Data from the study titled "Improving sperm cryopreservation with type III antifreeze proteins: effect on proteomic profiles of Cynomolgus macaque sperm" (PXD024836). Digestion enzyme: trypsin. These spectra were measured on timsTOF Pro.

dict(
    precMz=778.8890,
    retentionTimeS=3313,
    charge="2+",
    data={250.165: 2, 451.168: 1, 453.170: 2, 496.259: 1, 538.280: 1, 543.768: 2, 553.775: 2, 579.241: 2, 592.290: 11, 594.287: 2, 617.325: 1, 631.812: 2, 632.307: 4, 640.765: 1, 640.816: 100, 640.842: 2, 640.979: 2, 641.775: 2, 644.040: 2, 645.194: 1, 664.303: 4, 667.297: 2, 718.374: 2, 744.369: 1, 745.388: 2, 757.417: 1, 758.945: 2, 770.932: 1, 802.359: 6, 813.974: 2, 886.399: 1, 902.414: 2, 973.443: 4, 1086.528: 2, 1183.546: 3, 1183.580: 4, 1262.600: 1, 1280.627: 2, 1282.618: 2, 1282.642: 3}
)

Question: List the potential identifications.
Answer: YIPPLATHTIC[Carbamidomethyl]DR
Confidence in the match: very strong, 99%

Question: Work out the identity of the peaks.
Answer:
543.768  y9^2+
592.290  y10^2+
631.812  y11-H2O^2+
632.307  y11-NH3^2+
640.816  y11^2+
664.303  y5
902.414  y7
973.443  y8
1086.528  y9
1183.580  y10
1280.627  y11

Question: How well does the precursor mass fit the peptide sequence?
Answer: The theoretical value, m/z 778.8981, yields a relative error of -11.7 ppm.